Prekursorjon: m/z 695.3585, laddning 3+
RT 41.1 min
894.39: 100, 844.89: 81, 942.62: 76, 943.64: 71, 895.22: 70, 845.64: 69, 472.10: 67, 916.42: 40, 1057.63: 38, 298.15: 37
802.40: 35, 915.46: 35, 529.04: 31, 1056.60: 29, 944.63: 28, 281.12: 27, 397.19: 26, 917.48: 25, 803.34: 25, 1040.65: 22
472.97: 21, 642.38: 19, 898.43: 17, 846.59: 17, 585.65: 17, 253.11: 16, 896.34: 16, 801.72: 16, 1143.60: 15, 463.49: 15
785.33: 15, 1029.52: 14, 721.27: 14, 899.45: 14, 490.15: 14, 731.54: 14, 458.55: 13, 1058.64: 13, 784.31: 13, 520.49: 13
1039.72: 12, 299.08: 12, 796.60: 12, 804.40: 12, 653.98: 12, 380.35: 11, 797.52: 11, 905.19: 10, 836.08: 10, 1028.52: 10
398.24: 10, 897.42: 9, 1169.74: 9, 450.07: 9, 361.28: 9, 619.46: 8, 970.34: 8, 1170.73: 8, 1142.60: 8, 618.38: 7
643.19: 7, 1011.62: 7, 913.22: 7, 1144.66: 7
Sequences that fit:
  C[Carbamidomethyl]HVSC[Carbamidomethyl]SALLNPNLKETIK - 99%
Elemental formula: C88H150N26O28S2 | Calculated monoisotopic mass: 2083.0554 Da | Matched intensity: 51% | Bond coverage: 12 of 17 | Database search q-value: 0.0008 | From protein: Lysozyme like 4 (LYZL4, A0A8D1GZ77) | Observed mass: 2083.054 Da | Stretches of unproven order: C1-H2, S4-C5, S6-A7, K14-E15, I17-K18
Interpreted peaks:
894.39: 100 [y16(2+)], 844.89: 81 [y15(2+)], 942.62: 76 [y8], 943.64: 71 [unassigned], 895.22: 70 [unassigned], 845.64: 69 [y7], 472.10: 67 [y8(2+)], 916.42: 40 [unassigned], 1057.63: 38 [unassigned], 298.15: 37 [b2]
802.40: 35 [b7], 915.46: 35 [b8], 529.04: 31 [y9(2+)], 1056.60: 29 [y9], 944.63: 28 [unassigned], 281.12: 27 [unassigned], 397.19: 26 [b3], 917.48: 25 [unassigned], 803.34: 25 [unassigned], 1040.65: 22 [unassigned]
472.97: 21 [unassigned], 642.38: 19 [y17(3+) or y11(2+)], 898.43: 17 [unassigned], 846.59: 17 [y7 13C], 585.65: 17 [y10(2+)], 253.11: 16 [unassigned], 896.34: 16 [unassigned], 801.72: 16 [unassigned], 1143.60: 15 [unassigned], 463.49: 15 [unassigned]
785.33: 15 [unassigned], 1029.52: 14 [unassigned], 721.27: 14 [y13(2+)], 899.45: 14 [unassigned], 490.15: 14 [unassigned], 731.54: 14 [y6], 458.55: 13 [unassigned], 1058.64: 13 [unassigned], 784.31: 13 [b7-H2O], 520.49: 13 [unassigned]
1039.72: 12 [unassigned], 299.08: 12 [unassigned], 796.60: 12 [unassigned], 804.40: 12 [unassigned], 653.98: 12 [unassigned], 380.35: 11 [unassigned], 797.52: 11 [unassigned], 905.19: 10 [unassigned], 836.08: 10 [unassigned], 1028.52: 10 [b9]
398.24: 10 [b3 13C], 897.42: 9 [unassigned], 1169.74: 9 [y10], 450.07: 9 [unassigned], 361.28: 9 [y3], 619.46: 8 [unassigned], 970.34: 8 [unassigned], 1170.73: 8 [y10 13C], 1142.60: 8 [b10], 618.38: 7 [y5]
643.19: 7 [unassigned], 1011.62: 7 [unassigned], 913.22: 7 [b16(2+)], 1144.66: 7 [unassigned]

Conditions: The sample was obtained from Sus scrofa domesticus. Experimental condition: strain: Pietrain; material: ejaculated spermatozoa; health: mature fertile; fraction: gel band 18; extract: SDS extraction, SDS-PAGE in-gel tryptic digest. Enzyme: trypsin. The instrument in this experiment was LTQ Orbitrap Velos; ions were fragmented by CID. Fragment masses are of low resolution, good to about 0.5 m/z.